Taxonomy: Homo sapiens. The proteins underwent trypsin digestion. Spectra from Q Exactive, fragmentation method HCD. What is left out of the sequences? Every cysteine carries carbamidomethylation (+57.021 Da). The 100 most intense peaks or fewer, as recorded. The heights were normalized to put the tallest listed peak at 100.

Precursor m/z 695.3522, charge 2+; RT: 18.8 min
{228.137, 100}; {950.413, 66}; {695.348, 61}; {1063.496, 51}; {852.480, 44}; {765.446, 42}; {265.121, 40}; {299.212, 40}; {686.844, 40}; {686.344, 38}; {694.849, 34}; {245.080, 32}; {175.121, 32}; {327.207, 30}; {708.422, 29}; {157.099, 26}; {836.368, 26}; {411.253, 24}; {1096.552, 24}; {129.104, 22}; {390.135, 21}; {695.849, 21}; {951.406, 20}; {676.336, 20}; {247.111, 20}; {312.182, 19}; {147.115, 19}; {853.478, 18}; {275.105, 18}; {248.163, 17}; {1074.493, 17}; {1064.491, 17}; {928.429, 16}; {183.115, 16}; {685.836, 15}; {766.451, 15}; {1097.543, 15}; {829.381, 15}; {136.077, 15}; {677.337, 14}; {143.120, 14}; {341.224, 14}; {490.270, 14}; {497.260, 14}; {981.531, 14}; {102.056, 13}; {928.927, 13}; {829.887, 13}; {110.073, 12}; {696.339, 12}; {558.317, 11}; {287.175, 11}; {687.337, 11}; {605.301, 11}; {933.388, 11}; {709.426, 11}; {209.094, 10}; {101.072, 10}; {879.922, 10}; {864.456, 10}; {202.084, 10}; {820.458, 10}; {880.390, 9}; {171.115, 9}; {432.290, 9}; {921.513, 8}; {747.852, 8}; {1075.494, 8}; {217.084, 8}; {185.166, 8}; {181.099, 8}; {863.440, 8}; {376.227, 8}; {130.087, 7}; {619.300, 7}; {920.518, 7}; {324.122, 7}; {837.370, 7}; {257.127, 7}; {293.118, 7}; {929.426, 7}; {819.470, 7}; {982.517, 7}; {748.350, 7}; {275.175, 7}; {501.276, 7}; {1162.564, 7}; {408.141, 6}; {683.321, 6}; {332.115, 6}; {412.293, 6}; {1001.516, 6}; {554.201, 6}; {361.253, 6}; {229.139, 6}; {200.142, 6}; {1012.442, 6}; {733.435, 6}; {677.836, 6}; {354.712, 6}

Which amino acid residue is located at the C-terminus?
The residue is lysine (K).

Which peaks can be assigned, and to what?
129.104	a2
130.087	y1-NH3
147.115	y1
157.099	b2
200.142	a3
228.137	b3
229.139	b3 13C
275.175	y3
299.212	a4
327.207	b4
341.224	GAVI internal
376.227	y4
490.270	y5
605.301	y6
676.336	y7
677.337	y7 13C
686.344	precursor-H2O 2+
686.844	precursor-NH3 2+
695.348	precursor 2+
695.849	precursor 2+ 13C
836.368	y8
837.370	y8 13C
933.388	y9-NH3
950.413	y9
1063.496	y10
1064.491	y10 13C
1162.564	y11

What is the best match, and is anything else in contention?
VGAVINCADNTGAK [99%]

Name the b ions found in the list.
b2, b3 and b4.

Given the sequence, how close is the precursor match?
Theoretical m/z = 695.3432, thus error = +13.0 ppm.

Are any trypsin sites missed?
Zero.